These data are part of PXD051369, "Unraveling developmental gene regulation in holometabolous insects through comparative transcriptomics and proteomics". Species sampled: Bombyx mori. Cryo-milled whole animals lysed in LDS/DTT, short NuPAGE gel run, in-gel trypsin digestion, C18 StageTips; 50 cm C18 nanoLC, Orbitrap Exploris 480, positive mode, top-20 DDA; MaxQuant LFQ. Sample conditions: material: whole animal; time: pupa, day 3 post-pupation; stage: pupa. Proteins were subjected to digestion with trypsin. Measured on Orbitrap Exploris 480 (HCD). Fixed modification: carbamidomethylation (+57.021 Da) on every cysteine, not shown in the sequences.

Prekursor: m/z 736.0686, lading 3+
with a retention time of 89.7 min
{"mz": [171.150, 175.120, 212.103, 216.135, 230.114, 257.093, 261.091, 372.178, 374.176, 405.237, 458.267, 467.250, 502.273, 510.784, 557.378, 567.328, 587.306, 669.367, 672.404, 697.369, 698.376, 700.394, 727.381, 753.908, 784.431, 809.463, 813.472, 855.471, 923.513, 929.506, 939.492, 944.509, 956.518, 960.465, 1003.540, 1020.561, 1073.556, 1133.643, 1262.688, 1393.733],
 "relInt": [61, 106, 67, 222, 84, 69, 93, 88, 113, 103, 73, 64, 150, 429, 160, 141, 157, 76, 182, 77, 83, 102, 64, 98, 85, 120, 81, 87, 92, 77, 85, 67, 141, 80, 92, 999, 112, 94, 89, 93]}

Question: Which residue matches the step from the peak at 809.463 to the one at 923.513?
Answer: The residue mass of asparagine (N) is 114.043, which matches the gap of 114.050.

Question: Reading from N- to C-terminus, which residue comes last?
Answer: That is arginine (R).

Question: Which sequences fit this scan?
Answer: ISKEELLMEIPNHDALVVR - confident

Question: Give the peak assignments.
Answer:
y1	175.120
internal PN	212.103
internal SK	216.135
internal ME	261.091
internal EEL	372.178
internal LME	374.176
y7++	405.237
b4	458.267
y9-NH3++	502.273
y9++	510.784
y5	557.378
y10++	567.328
b5	587.306
y17+++	669.367
y6	672.404
y12++	697.369
y18+++	698.376
b6	700.394
y13++	753.908
y7	809.463
b7	813.472
y8	923.513
y16++	939.492
b8	944.509
y17++	1003.540
y9	1020.561
b9	1073.556
y10	1133.643
y11	1262.688
y12	1393.733